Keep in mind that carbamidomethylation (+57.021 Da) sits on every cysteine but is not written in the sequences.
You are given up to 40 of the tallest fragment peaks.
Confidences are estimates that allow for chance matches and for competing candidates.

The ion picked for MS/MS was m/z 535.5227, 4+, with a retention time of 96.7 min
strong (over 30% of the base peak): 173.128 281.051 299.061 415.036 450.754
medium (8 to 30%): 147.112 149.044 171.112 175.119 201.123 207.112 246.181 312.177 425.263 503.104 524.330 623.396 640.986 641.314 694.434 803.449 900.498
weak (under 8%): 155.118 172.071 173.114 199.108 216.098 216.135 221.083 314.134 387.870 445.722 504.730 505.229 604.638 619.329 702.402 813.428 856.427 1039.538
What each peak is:
175.119	y1
312.177	y2
425.263	y3
524.330	y4
623.396	y5
694.434	y6
619.329	y11²⁺
201.123	b2
173.128	a2
171.112	int. AV
199.108	int. PT
216.135	int. SK
314.134	int. PTD
Potential peptides:
#1 TVQGEGDSKPTDETAVVLHR, good, 90%
Elemental formula: C89H147N27O34; Theoretical neutral mass: 2138.0604 Da; Share of listed intensity explained: 44%; Cleavages seen: 8 of 19; Measured neutral mass: 2138.062 Da; Order taken from the database: T1-V2, Q3-K9, P10-T14

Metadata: Sampled organism(s): Trichoplax sp. H2. Sample details: material: whole animals. The digestion used trypsin. How were the spectra acquired? On Q Exactive, using HCD.